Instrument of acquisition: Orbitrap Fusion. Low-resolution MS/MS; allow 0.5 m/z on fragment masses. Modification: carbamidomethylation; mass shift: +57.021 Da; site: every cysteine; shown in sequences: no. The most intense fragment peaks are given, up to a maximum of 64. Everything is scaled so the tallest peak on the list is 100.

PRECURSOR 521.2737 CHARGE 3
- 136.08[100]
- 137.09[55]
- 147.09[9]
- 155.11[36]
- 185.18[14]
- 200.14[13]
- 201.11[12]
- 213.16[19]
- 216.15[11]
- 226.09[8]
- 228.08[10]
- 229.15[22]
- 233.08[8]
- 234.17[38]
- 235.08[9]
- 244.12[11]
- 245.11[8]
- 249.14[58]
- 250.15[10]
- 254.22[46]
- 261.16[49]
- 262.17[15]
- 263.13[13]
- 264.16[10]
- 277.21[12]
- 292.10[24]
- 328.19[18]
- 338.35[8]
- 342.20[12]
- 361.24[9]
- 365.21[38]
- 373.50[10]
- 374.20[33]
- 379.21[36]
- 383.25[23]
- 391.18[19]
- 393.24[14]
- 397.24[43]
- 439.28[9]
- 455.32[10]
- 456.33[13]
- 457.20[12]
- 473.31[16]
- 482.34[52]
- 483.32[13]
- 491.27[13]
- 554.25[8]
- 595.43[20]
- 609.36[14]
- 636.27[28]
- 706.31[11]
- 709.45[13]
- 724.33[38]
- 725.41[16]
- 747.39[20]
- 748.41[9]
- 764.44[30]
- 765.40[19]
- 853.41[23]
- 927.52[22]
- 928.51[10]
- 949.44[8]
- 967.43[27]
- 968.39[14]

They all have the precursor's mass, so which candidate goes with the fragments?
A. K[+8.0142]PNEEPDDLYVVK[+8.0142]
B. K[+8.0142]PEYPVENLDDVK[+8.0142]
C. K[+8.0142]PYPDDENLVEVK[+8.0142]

Which one? C, K[+8.0142]PYPDDENLVEVK[+8.0142].

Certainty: confident, 99%
Peak identities:
155.11,y(1)
254.22,y(2)
383.25,y(3)
482.34,y(4)
595.43,y(5)
709.45,y(6)
234.17,b(2)
397.24,b(3)
609.36,b(5)
724.33,b(6)
853.41,b(7)
967.43,b(8)
365.21,y(3)-H2O
216.15,b(2)-H2O
379.21,b(3)-H2O
706.31,b(6)-H2O
949.44,b(8)-H2O
136.08,imm Y
483.32,y(4) isotope
725.41,b(6) isotope
968.39,b(8) isotope